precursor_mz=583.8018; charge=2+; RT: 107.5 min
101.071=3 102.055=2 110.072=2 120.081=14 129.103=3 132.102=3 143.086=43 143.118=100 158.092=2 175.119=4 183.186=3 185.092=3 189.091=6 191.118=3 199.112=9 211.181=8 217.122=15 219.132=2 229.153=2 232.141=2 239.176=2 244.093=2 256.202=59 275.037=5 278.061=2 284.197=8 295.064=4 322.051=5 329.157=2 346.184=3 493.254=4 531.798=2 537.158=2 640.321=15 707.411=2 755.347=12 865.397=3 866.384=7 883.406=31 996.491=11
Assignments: imm(Q) (101.071); imm(F) (120.081); a_1 (143.118); y_1-NH3 (158.092); y_1 (175.119); y_2 (232.141); int QD (244.093); a_2 (256.202); b_2 (284.197); y_3-NH3 (329.157); y_3 (346.184); y_4 (493.254); y_5 (640.321); y_6 (755.347); y_7-H2O (865.397); y_7-NH3 (866.384); y_7 (883.406); y_8 (996.491)
Rank 1: [+57.0215]-LLQDFFNGR
How sure: 0.85
Could also be: something unlisted - 0.15
PTMs: carbamidomethylation on the N-terminus | Chemical formula: C53H79N15O15 | Explained intensity: 69% | Cleavages seen: 8 of 8 | Precursor neutral mass: 1165.589 Da

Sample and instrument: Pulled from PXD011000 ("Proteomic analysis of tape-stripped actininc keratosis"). Sample from Homo sapiens. Sample conditions: material: skin stratum corneum (tape strip); clinical group: actinic keratosis lesion. Protease: trypsin. The measurements used Q Exactive as the mass spectrometer and HCD for fragmentation.